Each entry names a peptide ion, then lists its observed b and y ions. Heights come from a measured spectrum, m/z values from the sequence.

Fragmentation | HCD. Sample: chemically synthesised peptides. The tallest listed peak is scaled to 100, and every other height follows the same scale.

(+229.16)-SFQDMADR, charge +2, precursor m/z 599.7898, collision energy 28
[175.119, 100] y1+
[290.146, 3] y2+
[317.202, 11] b1+
[361.183, 3] y3+
[464.271, 6] b2+
[492.223, 79] y4+
[592.329, 6] b3+
[607.250, 5] y5+
[707.356, 73] b4+
[735.309, 3] y6+
[838.397, 8] b5+
[882.377, 5] y7+
[909.434, 6] b6+
[1024.461, 32] b7+

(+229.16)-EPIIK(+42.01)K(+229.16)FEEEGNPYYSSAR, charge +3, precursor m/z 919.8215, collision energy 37
[175.119, 27] y1+
[246.156, 5] y2+
[333.188, 5] y3+
[359.213, 100] b1+
[420.220, 12] y4+
[422.203, 1] y7++
[456.266, 10] b2+
[569.350, 23] b3+
[583.283, 11] y5+
[605.402, 20] b6++
[678.936, 8] b7++
[682.434, 16] b4+
[743.458, 14] b8++
[746.347, 4] y6+
[807.979, 9] b9++
[843.400, 27] y7+
[852.539, 9] b5+
[872.500, 8] b10++
[901.011, 8] b11++
[953.463, 7] y14++
[957.442, 5] y8+
[958.032, 30] b12++
[1006.559, 2] b13++
[1014.464, 19] y9+
[1038.515, 9] y15++
[1088.091, 3] b14++
[1095.057, 7] y16++
[1143.506, 11] y10+
[1151.599, 1] y17++
[1169.622, 1] b15++
[1200.126, 29] y18++
[1272.549, 8] y11+
[1292.173, 4] b18++
[1401.592, 6] y12+
[1548.660, 8] y13+

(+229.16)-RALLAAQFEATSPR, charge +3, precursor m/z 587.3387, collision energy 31
[175.119, 7] y1+
[193.639, 2] b1++
[229.158, 2] b2++
[272.172, 10] y2+
[285.700, 4] b3++
[342.242, 9] b4++
[359.204, 11] y3+
[377.760, 24] b5++
[386.271, 2] b1+
[404.203, 4] y7++
[413.279, 29] b6++
[460.251, 22] y4+
[468.233, 1] y8++
[477.308, 100] b7++
[531.289, 58] y5+
[550.843, 35] b8++
[615.364, 53] b9++
[650.882, 20] b10++
[660.331, 57] y6+
[683.477, 6] b4+
[701.406, 12] b11++
[744.922, 9] b12++
[754.514, 12] b5+
[793.449, 3] b13++
[807.400, 70] y7+
[825.551, 21] b6+
[935.458, 18] y8+
[953.609, 21] b7+
[1006.495, 10] y9+
[1077.532, 6] y10+
[1100.678, 3] b8+
[1190.616, 2] y11+
[1229.720, 1] b9+
[1303.700, 1] y12+

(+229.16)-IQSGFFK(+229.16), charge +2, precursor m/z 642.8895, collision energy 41
[343.254, 100] b1+
[376.276, 66] y1+
[471.313, 67] b2+
[523.344, 56] y2+
[558.345, 25] b3+
[615.366, 41] b4+
[670.413, 19] y3+
[727.434, 34] y4+
[762.435, 35] b5+
[814.466, 45] y5+
[909.503, 14] b6+
[942.525, 35] y6+

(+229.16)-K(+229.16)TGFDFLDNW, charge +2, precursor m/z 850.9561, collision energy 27
[205.097, 3] y1+
[319.140, 7] y2+
[434.167, 2] y3+
[504.300, 44] b5++
[547.251, 1] y4+
[577.834, 13] b6++
[587.428, 5] b1+
[634.376, 24] b7++
[688.476, 2] b2+
[691.890, 100] b8++
[694.320, 4] y5+
[748.911, 58] b9++
[892.566, 2] b4+
[1007.593, 7] b5+
[1154.661, 3] b6+
[1267.745, 4] b7+
[1382.772, 4] b8+

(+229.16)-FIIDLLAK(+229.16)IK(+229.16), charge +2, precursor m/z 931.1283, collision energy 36
[376.276, 79] y1+
[377.239, 55] b1+
[489.360, 24] y2+
[490.323, 53] b2+
[572.415, 41] y6++
[603.407, 25] b3+
[686.952, 25] b8++
[718.434, 100] b4+
[743.494, 30] b9++
[831.518, 28] b5+
[846.618, 28] y3+
[917.655, 41] y4+
[944.602, 27] b6+
[1030.739, 37] y5+
[1143.823, 58] y6+
[1258.850, 38] y7+
[1371.934, 31] y8+
[1372.897, 29] b8+

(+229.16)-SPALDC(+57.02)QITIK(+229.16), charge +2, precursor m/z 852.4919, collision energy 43
[317.202, 100] b1+
[376.276, 93] y1+
[485.292, 54] b3+
[489.360, 33] y2+
[590.407, 40] y3+
[598.376, 23] b4+
[703.492, 13] y4+
[713.403, 46] b5+
[831.550, 2] y5+
[873.434, 10] b6+
[991.581, 5] y6+
[1001.492, 14] b7+
[1106.608, 2] y7+
[1114.576, 3] b8+

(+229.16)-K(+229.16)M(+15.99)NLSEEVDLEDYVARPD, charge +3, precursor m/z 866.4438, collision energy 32
[231.098, 25] y2+
[294.218, 8] b1++
[367.735, 2] b2++
[387.199, 12] y3+
[424.757, 17] b3++
[458.236, 20] y4+
[481.299, 23] b4++
[524.815, 17] b5++
[587.428, 17] b1+
[589.336, 27] b6++
[653.857, 67] b7++
[703.392, 25] b8++
[720.367, 100] y6+
[760.905, 76] b9++
[817.447, 12] b10++
[835.394, 42] y7+
[881.969, 13] b11++
[939.482, 43] b12++
[964.437, 35] y8+
[1021.014, 6] b13++
[1070.548, 6] b14++
[1077.521, 49] y9+
[1192.548, 45] y10+
[1291.616, 21] y11+
[1420.659, 12] y12+
[1549.702, 6] y13+
[1636.734, 8] y14+